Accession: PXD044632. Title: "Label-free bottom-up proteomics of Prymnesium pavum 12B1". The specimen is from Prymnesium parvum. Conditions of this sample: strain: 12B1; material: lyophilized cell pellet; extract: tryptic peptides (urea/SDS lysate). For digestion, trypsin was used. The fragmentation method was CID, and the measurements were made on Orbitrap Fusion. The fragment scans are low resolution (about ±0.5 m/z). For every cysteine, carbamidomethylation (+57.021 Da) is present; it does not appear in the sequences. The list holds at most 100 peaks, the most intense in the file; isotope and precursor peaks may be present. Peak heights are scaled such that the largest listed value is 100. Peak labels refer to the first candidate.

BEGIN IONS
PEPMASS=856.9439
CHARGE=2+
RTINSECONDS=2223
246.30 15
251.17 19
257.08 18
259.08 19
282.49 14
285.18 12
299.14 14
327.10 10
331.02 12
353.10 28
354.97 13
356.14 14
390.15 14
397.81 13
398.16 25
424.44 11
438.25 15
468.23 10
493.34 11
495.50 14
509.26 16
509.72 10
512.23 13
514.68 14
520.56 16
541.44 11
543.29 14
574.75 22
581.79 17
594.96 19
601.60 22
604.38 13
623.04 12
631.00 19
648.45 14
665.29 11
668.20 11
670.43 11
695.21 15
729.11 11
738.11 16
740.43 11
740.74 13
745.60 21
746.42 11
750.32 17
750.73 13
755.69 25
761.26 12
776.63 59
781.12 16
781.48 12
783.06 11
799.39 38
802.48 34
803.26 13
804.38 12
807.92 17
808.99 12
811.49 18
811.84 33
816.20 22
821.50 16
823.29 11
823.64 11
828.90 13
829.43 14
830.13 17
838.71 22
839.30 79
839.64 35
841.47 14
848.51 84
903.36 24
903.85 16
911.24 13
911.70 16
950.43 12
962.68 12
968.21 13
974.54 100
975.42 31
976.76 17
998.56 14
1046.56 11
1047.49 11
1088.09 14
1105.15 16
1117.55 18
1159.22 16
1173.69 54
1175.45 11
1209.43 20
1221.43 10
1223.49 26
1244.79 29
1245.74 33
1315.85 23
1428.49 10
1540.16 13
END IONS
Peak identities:
285.18  b4
390.15  y3
398.16  b5
623.04  y12^2+
648.45  y5
745.60  y6
746.42  y6 isotope
750.73  y15^2+
802.48  y7
903.36  y8
911.70  b11
974.54  y9
975.42  y9 isotope
1173.69  y11
1244.79  y12
1315.85  y13
Peptide matches:
1. AAAAIAAQAATGPEESKR (prob. 99%)
Molecular formula: C71H121N23O26
Monoisotopic mass: 1711.8853 Da
Matched intensity: 23%
Cleavages seen: 11 of 17
Source protein: U-box domain-containing protein (AB1Y20_000925, A0AB34K825)
Location: 232-249
Residues the ladder does not order: Q8-A9, S16-R18